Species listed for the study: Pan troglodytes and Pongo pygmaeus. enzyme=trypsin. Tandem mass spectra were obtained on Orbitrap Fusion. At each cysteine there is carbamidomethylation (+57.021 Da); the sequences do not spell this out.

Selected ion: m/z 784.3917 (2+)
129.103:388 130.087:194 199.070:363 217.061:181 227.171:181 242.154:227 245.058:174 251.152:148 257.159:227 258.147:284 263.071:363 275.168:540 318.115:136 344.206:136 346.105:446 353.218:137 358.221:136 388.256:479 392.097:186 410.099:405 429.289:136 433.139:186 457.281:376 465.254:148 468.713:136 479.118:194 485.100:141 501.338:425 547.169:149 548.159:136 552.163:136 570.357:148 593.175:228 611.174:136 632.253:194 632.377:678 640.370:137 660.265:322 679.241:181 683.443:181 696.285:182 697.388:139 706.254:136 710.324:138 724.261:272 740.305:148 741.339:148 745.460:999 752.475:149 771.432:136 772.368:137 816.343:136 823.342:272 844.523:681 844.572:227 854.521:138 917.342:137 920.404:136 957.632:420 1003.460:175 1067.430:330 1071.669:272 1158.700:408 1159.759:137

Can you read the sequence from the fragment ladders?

Precursor (2+) at m/z 784.3917: neutral mass 1566.769 Da.

y ladder, starting at 19.018 for water plus a proton, read from the C-terminus:
y2 275.168: +256.150 = possibly K + Q (order not shown)
y3 388.256: +113.088 = L/I
y4 501.338: +113.082 = L/I
y5 632.377: +131.039 = M
y6 745.460: +113.083 = L/I
y7 844.523: +99.063 = V
y9 1071.669: +227.146 = possibly A + R, or K + V, or L/I + N, or Q + V (order not shown)
y10 1158.700: +87.031 = S
Whole peptide (MH+) minus the last y ion: 409.08 = unidentified residues

b ions read from the N-terminal end; the starting point is a proton (1.007):
b2 263.071: +262.064 = possibly D + M(+15.99), or M + M (order not shown)
b3 410.099: +147.028 = M(+15.99)
b5 611.174: +201.075 = possibly N + S (order not shown)
b6 724.261: +113.087 = L/I
b7 823.342: +99.081 = V

From b 611.174, y 1071.669 and the neutral mass: 114.06 = N

From these steps alone: {262.064}M(+15.99)SNLVLMLL{256.150}. Any L could be I.

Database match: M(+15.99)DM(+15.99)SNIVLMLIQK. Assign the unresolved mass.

M(+15.99)D accounts for the 262.064 gap (calc. 262.062).
QK accounts for the 256.150 gap (calc. 256.154).
The peptide's calculated mass is 1566.782 Da.

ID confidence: 99%
What each peak is:
ion	m/z
y1-H2O	129.103
y1-NH3	130.087
b2-CH4SO	199.070
b2-H2O	245.058
y2-H2O	257.159
y2-NH3	258.147
b2	263.071
y2	275.168
b3-CH4SO	346.105
y3	388.256
b3-H2O	392.097
b3	410.099
b4-CH4SO	433.139
int IVLM	457.281
b4-H2O	479.118
y4	501.338
b5-H2O	593.175
b5	611.174
y5	632.377
b6-CH4SO	660.265
b6-H2O	706.254
b6	724.261
y6	745.460
b7	823.342
y7	844.523
y8	957.632
b9-CH4SO	1003.460
y9	1071.669
y10	1158.700